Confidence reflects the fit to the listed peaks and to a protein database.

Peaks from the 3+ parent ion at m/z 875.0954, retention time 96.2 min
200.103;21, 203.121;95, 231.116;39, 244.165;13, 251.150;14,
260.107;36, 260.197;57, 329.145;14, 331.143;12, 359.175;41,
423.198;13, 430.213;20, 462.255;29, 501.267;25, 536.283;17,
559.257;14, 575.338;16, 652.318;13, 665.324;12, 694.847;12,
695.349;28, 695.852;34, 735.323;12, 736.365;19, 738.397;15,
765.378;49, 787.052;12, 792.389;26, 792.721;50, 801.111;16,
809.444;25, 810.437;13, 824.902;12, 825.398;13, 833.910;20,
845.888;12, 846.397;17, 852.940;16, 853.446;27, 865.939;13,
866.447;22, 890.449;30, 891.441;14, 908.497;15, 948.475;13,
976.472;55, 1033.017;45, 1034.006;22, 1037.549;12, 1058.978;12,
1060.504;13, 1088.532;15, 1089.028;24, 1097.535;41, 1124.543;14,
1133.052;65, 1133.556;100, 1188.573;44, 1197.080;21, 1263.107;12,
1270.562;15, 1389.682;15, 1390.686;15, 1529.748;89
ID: VMQAELGDLHPEEHEVAYLSDLK (confident)
Formula: C115H179N29O39S
Monoisotopic mass: 2622.2636 Da
Bond coverage: 15 of 22
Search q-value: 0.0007
Protein match: FERM domain-containing protein (NEMVEDRAFT_v1g176215, A7T1E3)
Protein positions: 131-153
Species: Nematostella vectensis
Order taken from the database: V1-M2, G7-D8, P11-H14, S20-D21, L22-K23
Peak identities:
internal-QA: 200.10
a2: 203.12
b2: 231.12
internal-LH: 251.15
internal-MQ: 260.11
y2: 260.20
internal-QAE: 329.15
internal-MQA: 331.14
b3: 359.18
internal-GDLH: 423.20
b4: 430.21
y4: 462.26
b5: 559.26
y5: 575.34
y6: 738.40
y13²⁺: 765.38
y7: 809.44
y14-H2O²⁺: 824.90
y14-NH3²⁺: 825.40
y14²⁺: 833.91
y15²⁺: 890.45
y8: 908.50
y17²⁺: 976.47
y18²⁺: 1033.02
y9: 1037.55
y19-H2O²⁺: 1088.53
y19-NH3²⁺: 1089.03
y19²⁺: 1097.54
y20-NH3²⁺: 1124.54
y20²⁺: 1133.05
y20²⁺ isotope: 1133.56
y21-NH3²⁺: 1188.57
y21²⁺: 1197.08
y13: 1529.75

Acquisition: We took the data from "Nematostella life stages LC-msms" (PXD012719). Sample origin: Nematostella vectensis. The proteins underwent trypsin digestion. Tandem mass spectra were obtained on Q Exactive by means of HCD fragmentation.